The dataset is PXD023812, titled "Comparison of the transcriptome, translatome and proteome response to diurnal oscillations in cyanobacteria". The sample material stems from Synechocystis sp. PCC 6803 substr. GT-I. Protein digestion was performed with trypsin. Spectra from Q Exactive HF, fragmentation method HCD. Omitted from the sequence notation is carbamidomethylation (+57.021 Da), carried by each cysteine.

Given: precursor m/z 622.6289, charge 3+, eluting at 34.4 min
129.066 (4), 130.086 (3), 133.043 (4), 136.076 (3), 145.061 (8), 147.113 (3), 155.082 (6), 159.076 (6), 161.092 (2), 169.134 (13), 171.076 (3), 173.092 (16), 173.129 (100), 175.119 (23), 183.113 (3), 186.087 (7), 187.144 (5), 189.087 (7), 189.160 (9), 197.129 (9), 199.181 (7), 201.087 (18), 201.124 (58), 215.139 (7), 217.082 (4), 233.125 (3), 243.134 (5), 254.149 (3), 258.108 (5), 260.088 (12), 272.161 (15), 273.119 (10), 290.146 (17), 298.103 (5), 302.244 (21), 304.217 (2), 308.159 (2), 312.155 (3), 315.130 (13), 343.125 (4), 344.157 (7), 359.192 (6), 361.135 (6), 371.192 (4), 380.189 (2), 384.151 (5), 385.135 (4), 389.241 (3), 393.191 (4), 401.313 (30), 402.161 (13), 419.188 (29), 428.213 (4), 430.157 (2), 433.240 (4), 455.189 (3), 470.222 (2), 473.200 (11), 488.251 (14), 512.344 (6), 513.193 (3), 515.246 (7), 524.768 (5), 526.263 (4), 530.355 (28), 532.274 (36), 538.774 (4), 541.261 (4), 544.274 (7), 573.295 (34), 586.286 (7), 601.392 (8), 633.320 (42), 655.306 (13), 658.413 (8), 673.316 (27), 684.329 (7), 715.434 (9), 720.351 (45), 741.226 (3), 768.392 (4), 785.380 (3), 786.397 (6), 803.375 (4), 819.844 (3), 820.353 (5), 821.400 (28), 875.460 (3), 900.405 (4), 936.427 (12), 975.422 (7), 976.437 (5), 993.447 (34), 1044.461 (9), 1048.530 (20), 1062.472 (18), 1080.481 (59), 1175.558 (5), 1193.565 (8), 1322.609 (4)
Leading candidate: SLASGQEISGDTSTLEDR
Confidence: 0.99
Other contenders: nothing close
Chemical formula: C74H124N22O34; Calculated mass: 1864.8650 Da; Explained intensity: 65%; Bonds covered: 15 of 17; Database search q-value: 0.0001; Protein match: Acetyl-coenzyme A synthetase (acsA, Q55404); Precursor neutral mass: 1864.865 Da; Order not shown by the fragments: S1-L2, G5-Q6
Peak assignments: 145.061 -> internal SG; 159.076 -> internal AS; 161.092 -> internal TS-CO; 171.076 -> internal TS-H2O; 173.129 -> a2; 175.119 -> y1; 183.113 -> b2-H2O; 186.087 -> internal GQ; 187.144 -> internal TL-CO; 189.087 -> internal TS; 197.129 -> internal TL-H2O; 201.124 -> b2; 215.139 -> internal TL; 217.082 -> internal DT; 243.134 -> internal EI; 254.149 -> b3-H2O; 258.108 -> internal QE; 260.088 -> internal SGD; 272.161 -> b3; 273.119 -> y2-NH3; 290.146 -> y2; 308.159 -> y5-H2O²⁺; 315.130 -> internal GQE; 344.157 -> internal ASGQ; 359.192 -> b4; 361.135 -> internal SGDT; 371.192 -> internal QEI; 402.161 -> y3-NH3; 419.188 -> y3; 428.213 -> internal GQEI; 515.246 -> y4-NH3; 526.263 -> b6-H2O; 532.274 -> y4; 544.274 -> b6; 633.320 -> y5; 655.306 -> b7-H2O; 673.316 -> b7; 720.351 -> y6; 768.392 -> b8-H2O; 786.397 -> b8; 821.400 -> y7; 936.427 -> y8; 993.447 -> y9; 1062.472 -> y10-H2O; 1080.481 -> y10; 1175.558 -> y11-H2O; 1193.565 -> y11; 1322.609 -> y12